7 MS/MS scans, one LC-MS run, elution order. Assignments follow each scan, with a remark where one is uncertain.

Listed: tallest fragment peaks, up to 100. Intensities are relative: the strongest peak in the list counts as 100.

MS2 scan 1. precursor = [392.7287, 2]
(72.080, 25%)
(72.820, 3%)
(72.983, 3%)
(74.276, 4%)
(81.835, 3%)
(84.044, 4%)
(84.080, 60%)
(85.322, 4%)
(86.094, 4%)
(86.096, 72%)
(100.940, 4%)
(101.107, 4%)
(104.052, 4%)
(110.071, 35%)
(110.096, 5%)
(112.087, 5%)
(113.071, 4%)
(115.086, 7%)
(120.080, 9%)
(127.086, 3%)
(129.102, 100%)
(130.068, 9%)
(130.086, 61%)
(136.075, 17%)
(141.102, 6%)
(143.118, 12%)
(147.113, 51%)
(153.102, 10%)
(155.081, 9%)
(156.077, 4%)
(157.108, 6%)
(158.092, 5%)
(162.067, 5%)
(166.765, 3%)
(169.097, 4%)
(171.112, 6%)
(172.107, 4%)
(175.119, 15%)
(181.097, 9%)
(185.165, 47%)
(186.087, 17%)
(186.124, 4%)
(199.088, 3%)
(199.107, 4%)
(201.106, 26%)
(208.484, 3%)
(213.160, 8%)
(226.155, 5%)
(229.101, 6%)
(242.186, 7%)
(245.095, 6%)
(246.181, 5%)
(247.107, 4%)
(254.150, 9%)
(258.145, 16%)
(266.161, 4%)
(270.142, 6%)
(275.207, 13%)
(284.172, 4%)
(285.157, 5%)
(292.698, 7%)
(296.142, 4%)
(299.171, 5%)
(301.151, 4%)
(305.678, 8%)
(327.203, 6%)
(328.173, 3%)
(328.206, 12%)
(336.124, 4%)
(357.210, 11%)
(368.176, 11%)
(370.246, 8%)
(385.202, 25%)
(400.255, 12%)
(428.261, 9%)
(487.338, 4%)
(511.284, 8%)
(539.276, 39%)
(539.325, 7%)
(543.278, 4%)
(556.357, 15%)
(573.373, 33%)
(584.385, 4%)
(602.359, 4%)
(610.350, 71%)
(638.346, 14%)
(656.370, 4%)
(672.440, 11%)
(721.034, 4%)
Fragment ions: 147.113 [y1+ +K]; 246.181 [y2+ +V]; 400.255 [y4+ +PG]; 556.357 [y5+ +R]; 229.101 [b2+ +(+26)-AM]; 385.202 [b3+ +R]; 539.276 [b5+ +PG]; 270.142 [b5++]; 638.346 [b6+ +V]; 129.102 [y1-H2O+]; 130.086 [y1-NH3+]; 539.325 [y5-NH3+]; 368.176 [b3-NH3+]; 201.106 [a2+]; 357.210 [a3+]; 511.284 [a5+]; 610.350 [a6+]; 254.150 [int. PGV]; 72.080 [V immonium]; 84.080 [K-NH3 immonium]; 101.107 [K immonium]; 104.052 [M immonium]; 112.087 [R-NH3 immonium]
ID: (+26)-AMRPGVK - more likely than not, 65%

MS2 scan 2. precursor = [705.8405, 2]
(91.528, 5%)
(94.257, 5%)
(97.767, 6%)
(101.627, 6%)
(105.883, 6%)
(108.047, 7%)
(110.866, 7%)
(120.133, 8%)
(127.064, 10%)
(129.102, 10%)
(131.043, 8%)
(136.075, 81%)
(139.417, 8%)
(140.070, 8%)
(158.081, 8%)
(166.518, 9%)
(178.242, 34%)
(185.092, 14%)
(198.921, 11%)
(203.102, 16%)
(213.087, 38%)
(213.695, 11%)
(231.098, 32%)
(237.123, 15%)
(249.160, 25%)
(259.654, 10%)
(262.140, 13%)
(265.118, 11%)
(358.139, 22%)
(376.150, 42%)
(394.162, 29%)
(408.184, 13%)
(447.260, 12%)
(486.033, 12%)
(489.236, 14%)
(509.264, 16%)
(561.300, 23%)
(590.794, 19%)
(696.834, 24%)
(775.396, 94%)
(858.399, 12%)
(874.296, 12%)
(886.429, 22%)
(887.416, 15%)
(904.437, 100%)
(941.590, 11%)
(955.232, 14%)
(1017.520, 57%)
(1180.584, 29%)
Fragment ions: 262.140 [y2+ +DK]; 447.260 [y4+ +GK]; 561.300 [y5+ +N]; 775.396 [y7+ +AE(me)]; 904.437 [y8+ +E]; 1017.520 [y9+ +L]; 509.264 [y9++]; 1180.584 [y10+ +Y]; 590.794 [y10++]; 231.098 [b2+ +ET]; 394.162 [b3+ +Y]; 129.102 [y1-H2O+]; 886.429 [y8-H2O+]; 887.416 [y8-NH3+]; 213.087 [b2-H2O+]; 376.150 [b3-H2O+]; 489.236 [b4-H2O+]; 203.102 [a2+]; 696.834 [parent-H2O++]; 237.123 [int. TY-CO]; 265.118 [int. TY]; 136.075 [Y immonium]
ID: ETYLEAE(me)NGKDK - highly likely, 85%
Backbone bonds with an ion: 7 of 11

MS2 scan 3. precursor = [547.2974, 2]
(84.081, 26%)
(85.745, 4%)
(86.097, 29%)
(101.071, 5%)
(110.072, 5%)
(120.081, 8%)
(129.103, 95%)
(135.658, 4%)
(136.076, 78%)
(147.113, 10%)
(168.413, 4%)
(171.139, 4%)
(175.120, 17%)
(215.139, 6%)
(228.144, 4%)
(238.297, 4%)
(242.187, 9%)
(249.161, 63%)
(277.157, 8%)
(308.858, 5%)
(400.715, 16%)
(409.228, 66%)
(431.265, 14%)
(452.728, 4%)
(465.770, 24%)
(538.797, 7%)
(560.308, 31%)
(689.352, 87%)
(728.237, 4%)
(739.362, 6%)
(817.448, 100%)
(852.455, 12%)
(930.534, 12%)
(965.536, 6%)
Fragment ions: 175.120 [y1+ +R]; 431.265 [y3+ +LE(me)]; 560.308 [y4+ +E]; 689.352 [y5+ +E]; 817.448 [y6+ +K]; 409.228 [y6++]; 930.534 [y7+ +L]; 465.770 [y7++]; 277.157 [b2+ +YL]; 400.715 [y6-NH3++]; 249.161 [a2+]; 242.187 [int. LK]; 84.081 [K-NH3 immonium]; 86.097 [L/I immonium]; 136.076 [Y immonium]
ID: YLKEELE(me)R - highly likely, 85%
Backbone bonds with an ion: 6 of 7

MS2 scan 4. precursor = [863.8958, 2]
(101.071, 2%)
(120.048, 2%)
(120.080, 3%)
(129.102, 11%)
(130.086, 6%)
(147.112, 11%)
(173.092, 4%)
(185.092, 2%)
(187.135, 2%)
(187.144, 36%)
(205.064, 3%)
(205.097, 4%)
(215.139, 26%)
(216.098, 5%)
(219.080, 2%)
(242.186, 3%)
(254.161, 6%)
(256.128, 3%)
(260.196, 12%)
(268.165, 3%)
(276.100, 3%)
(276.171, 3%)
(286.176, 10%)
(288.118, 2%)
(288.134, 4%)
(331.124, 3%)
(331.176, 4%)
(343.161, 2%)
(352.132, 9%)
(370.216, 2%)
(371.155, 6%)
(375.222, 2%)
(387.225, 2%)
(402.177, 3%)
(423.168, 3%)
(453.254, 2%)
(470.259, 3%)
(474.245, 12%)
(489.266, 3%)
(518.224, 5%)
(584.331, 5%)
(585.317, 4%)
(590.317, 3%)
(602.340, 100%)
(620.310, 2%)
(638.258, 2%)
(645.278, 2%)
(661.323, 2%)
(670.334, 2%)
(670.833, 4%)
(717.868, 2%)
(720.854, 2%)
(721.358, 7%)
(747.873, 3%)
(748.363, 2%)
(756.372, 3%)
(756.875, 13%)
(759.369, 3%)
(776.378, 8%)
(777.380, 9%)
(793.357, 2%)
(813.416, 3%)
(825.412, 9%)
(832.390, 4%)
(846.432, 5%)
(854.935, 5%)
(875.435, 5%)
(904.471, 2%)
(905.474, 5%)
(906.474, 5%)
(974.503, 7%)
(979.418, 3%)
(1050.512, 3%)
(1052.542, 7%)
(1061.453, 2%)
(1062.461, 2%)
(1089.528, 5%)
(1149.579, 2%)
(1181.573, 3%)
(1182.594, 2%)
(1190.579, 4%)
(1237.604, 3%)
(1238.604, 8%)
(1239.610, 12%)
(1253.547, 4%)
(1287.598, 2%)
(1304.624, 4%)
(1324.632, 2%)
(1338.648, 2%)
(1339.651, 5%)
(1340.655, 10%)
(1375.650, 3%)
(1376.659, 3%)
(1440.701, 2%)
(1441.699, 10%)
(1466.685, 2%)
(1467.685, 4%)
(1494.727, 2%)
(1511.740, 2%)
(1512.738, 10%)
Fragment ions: 147.112 [y1+ +K]; 602.340 [y4+ +PRW(ox)]; 875.435 [y7+ +TGD]; 974.503 [y8+ +V]; 1089.528 [y9+ +D]; 1190.579 [y10+ +T]; 1304.624 [y11+ +N]; 1375.650 [y12+ +A]; 205.097 [b2+ +FG]; 352.132 [b3+ +M(ox)]; 423.168 [b4+ +A]; 638.258 [b6+ +NT]; 129.102 [y1-H2O+]; 130.086 [y1-NH3+]; 331.176 [y2-H2O+]; 584.331 [y4-H2O+]; 585.317 [y4-NH3+]; 756.372 [y6-H2O+]; 1287.598 [y11-NH3+]; 288.134 [b3-CH4SO+]; 1061.453 [b11-CH4SO+]; 276.100 [int. GM(ox)A]; 331.124 [int. NTD]; 371.155 [int. TGDP]; 120.080 [F immonium]; 1062.461 [b11-CH4SO+ iso1]; 1376.659 [y12+ iso1]
ID: FGM(ox)ANTDVTGDPRW(ox)K - more likely than not, 75%

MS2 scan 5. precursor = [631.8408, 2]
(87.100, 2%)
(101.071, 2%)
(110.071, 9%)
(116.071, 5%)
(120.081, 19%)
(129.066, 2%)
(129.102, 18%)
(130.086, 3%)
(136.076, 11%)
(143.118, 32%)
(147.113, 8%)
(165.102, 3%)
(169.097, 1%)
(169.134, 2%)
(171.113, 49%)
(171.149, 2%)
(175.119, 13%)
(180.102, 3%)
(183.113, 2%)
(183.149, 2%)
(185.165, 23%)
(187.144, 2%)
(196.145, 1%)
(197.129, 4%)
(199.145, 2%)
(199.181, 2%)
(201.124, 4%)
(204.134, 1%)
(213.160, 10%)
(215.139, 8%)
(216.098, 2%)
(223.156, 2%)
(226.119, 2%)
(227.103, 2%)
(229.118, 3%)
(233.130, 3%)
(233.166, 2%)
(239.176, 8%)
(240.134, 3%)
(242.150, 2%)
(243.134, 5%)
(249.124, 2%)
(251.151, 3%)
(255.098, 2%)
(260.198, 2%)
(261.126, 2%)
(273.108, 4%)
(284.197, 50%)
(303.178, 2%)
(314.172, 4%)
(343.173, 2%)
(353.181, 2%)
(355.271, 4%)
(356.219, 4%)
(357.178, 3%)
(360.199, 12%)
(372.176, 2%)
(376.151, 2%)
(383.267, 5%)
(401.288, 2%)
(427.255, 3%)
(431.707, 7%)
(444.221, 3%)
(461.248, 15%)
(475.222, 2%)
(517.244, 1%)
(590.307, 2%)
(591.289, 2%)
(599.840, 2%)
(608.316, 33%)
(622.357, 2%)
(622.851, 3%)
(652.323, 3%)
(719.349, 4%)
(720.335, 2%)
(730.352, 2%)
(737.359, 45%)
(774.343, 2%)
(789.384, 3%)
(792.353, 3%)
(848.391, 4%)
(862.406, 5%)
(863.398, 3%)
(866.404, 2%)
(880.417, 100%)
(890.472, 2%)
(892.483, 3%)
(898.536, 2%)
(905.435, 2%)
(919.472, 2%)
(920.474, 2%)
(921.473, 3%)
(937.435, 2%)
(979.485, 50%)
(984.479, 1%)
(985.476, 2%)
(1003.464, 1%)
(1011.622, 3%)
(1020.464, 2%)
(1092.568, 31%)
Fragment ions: 175.119 [y1+ +R]; 303.178 [y2+ +Q]; 360.199 [y3+ +G]; 461.248 [y4+ +T]; 608.316 [y5+ +F]; 737.359 [y6+ +E]; 880.417 [y7+ +E(me)]; 979.485 [y8+ +V]; 1092.568 [y9+ +L]; 171.113 [b2+ +AV]; 284.197 [b3+ +L]; 383.267 [b4+ +V]; 343.173 [y3-NH3+]; 444.221 [y4-NH3+]; 590.307 [y5-H2O+]; 591.289 [y5-NH3+]; 719.349 [y6-H2O+]; 720.335 [y6-NH3+]; 862.406 [y7-H2O+]; 863.398 [y7-NH3+]; 431.707 [y7-H2O++]; 143.118 [a2+]; 355.271 [a4+]; 185.165 [int. VL-CO]; 213.160 [int. VL]; 215.139 [int. VE(me)-CO]; 243.134 [int. VE(me)]; 249.124 [int. FT]; 255.098 [int. E(me)E-H2O]; 273.108 [int. E(me)E]; 356.219 [int. LVE(me)]; 372.176 [int. VE(me)E]; 101.071 [Q immonium]; 120.081 [F immonium]
ID: AVLVE(me)EFTGQR - highly likely, 90%
Backbone bonds with an ion: 9 of 10

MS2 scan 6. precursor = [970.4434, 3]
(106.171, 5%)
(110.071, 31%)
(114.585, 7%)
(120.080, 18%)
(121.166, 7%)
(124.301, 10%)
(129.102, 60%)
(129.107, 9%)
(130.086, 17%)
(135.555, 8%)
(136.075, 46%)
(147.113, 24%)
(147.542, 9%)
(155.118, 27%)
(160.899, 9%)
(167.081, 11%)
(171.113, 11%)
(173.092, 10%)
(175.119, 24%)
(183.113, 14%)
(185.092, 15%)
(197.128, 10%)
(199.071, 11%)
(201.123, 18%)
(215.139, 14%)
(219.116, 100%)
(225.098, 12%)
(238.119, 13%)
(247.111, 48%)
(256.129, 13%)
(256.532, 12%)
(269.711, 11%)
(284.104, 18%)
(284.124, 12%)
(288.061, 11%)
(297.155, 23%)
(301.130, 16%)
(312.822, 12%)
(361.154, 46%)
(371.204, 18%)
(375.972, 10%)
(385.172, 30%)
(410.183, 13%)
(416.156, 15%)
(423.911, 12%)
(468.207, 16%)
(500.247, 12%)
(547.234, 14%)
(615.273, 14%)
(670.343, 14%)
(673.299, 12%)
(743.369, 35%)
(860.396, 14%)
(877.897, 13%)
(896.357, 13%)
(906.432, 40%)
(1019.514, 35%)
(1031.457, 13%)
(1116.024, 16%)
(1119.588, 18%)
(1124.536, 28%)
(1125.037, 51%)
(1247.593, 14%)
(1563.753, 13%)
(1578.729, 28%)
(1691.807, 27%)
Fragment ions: nothing assigned
ID: unknown

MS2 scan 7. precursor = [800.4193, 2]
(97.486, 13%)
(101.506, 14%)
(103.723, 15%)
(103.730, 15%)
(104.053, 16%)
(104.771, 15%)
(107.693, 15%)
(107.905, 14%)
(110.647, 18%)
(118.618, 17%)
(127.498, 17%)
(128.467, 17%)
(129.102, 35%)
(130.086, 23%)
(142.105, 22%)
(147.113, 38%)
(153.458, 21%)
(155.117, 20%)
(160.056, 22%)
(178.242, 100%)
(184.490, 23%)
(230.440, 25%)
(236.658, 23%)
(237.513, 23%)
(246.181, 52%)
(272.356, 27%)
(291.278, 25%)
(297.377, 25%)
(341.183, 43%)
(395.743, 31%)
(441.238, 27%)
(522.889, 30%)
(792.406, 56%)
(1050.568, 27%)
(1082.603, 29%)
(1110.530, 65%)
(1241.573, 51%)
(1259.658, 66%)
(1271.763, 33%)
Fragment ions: 147.113 [y1+ +K]; 246.181 [y2+ +V]; 1259.658 [y11+]; 155.117 [b1+ +(+26)-K]; 341.183 [b3+ +GE]; 1110.530 [b10+]; 1241.573 [b11+ +M]; 129.102 [y1-H2O+]; 130.086 [y1-NH3+]; 104.053 [M immonium]
ID: (+26)-KGEPELSLDDMLVK - less likely, 25%

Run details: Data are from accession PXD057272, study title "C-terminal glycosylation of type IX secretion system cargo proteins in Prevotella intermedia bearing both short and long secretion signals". The biological material was derived from Prevotella intermedia ATCC 25611 = DSM 20706. The sample: strain: ATCC 25611; medium: brain-heart infusion and tryptic soy broth with hemin, vitamin K and cysteine; time: 24 h growth. Protease used: trypsin. MS used: Orbitrap Fusion Lumos.